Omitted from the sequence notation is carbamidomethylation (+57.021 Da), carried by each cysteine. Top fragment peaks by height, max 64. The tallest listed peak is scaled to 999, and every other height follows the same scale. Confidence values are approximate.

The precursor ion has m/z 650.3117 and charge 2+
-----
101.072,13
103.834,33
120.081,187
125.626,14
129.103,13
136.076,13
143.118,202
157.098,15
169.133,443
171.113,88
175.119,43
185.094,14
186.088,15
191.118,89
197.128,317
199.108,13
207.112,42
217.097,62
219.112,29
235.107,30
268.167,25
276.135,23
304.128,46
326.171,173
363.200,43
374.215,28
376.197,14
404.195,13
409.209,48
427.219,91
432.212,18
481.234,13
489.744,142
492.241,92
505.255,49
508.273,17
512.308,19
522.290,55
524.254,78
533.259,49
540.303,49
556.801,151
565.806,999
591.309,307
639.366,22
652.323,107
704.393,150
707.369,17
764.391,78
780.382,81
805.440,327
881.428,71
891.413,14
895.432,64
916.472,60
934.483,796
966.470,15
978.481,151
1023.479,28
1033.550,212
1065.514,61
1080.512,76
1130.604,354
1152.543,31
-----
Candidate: FSSPTQFMAQR [near certain]
Mods: none
Formula: C57H86N16O17S
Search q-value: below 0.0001
Order not shown by the fragments: A9-Q10
Fragment assignments:
* 101.072 = Imm-Q
* 120.081 = Imm-F
* 175.119 = y1
* 207.112 = a2
* 217.097 = b2-H2O
* 235.107 = b2
* 304.128 = b3-H2O
* 374.215 = y3
* 432.212 = y7-H2O^2
* 481.234 = y8-NH3^2
* 489.744 = y8^2
* 505.255 = y4
* 524.254 = y9-H2O^2
* 533.259 = y9^2
* 652.323 = y5
* 780.382 = y6
* 881.428 = y7
* 978.481 = y8
* 1065.514 = y9
* 1152.543 = y10
Looks chimeric with: AVPVETIVETSR [z=2] - b2 171.113, b3 268.167, y3 363.200, y4 492.241, y5 591.309, y6 704.393, y7 805.440, y8 934.483, y9 1033.550, y10 1130.604

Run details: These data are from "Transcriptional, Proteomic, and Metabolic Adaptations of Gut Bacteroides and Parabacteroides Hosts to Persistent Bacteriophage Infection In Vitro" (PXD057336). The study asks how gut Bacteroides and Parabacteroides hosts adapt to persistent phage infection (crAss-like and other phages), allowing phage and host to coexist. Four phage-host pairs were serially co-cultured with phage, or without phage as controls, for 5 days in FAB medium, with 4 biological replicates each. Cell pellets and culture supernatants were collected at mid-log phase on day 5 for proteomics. Peptides were generated by digestion with trypsin. Mass spectrometer: Orbitrap Exploris 480. Fragmentation method: HCD.